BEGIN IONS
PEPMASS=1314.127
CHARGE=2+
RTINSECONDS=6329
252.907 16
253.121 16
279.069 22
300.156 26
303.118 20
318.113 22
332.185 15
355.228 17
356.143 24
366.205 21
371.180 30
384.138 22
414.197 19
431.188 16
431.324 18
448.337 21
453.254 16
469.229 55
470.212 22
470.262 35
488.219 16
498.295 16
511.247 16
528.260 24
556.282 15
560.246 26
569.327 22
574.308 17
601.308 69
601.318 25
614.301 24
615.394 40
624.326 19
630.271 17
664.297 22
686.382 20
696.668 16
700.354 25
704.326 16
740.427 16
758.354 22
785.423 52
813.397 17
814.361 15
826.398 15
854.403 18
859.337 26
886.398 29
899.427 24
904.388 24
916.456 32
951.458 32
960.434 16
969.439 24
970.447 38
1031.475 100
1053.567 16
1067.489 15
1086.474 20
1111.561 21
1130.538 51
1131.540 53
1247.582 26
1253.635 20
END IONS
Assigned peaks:
b10+: 1031.475
b6+: 601.308
internal PEEL: 469.229
b11+ isotope: 1131.540
b8+: 785.423
b11+: 1130.538
b9+: 916.456
internal GEL: 300.156
internal PEE: 356.143
b3+: 318.113
b5-H2O+: 470.212
y3+: 366.205
y2+: 253.121
b4+: 431.188
b5+: 488.219
Likeliest peptide: MGELGLLAMDVPEELSGAGLDYLAY, probability 0.85
Elemental formula: C117H183N25O39S2; Intensity explained: 36%; Bonds covered: 10 of 24; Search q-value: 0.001; Protein match: Short-chain specific acyl-CoA dehydrogenase, mitochondrial (Acads, P15651); Protein positions: 74-98

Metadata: Species sampled: Rattus norvegicus. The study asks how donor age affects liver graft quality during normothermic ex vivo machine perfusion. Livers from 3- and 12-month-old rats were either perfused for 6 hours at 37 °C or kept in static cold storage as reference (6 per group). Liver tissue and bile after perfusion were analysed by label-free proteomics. Sample details: strain: Sprague-Dawley; material: liver tissue. Protease used: trypsin. Spectra were acquired on impact II.